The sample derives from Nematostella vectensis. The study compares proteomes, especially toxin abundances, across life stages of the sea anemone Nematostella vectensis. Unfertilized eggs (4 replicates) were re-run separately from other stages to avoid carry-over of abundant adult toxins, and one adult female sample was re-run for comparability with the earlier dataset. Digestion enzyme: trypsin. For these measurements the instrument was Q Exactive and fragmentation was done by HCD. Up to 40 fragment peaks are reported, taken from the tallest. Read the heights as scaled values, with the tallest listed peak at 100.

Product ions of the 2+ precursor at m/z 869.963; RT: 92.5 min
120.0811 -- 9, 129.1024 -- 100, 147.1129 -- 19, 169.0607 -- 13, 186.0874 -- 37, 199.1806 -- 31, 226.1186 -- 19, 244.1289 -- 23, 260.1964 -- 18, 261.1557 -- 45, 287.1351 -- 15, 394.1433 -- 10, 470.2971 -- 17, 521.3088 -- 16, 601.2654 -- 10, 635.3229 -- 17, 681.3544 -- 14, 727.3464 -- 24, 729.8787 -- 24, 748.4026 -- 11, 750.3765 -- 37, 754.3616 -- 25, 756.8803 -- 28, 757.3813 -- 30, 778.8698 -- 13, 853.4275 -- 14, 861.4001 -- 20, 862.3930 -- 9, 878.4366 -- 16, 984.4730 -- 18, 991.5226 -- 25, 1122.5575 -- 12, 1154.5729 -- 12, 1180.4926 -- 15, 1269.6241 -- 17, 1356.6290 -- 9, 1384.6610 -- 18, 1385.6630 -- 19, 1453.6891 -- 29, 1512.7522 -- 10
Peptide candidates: {"IIKDFMIQGGDFINK": "firm"}
Modified residues: none | Elemental formula: C80H127N19O22S | Monoisotopic mass: 1737.9124 Da | Explained intensity: 64% | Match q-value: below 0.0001 | Source protein: Peptidyl-prolyl cis-trans isomerase (NEMVEDRAFT_v1g215109, A7SNV4) | Location: 88-102 | Species: Nematostella vectensis
Annotation: [(147.11, "y1 +K"), (261.16, "y2 +N"), (521.31, "y4 +FI"), (750.38, "y7 +GGD"), (878.44, "y8 +Q"), (991.52, "y9 +I"), (1122.56, "y10 +M"), (1269.62, "y11 +F"), (635.32, "y11++"), (1384.66, "y12 +D"), (1512.75, "y13 +K"), (756.88, "y13++"), (470.30, "b4"), (748.40, "b6 +FM"), (129.10, "y1-H2O"), (244.13, "y2-NH3"), (199.18, "a2"), (186.09, "internal QG"), (394.14, "internal DFM"), (120.08, "immonium F"), (757.38, "y13++ isotope"), (1385.66, "y12 isotope")]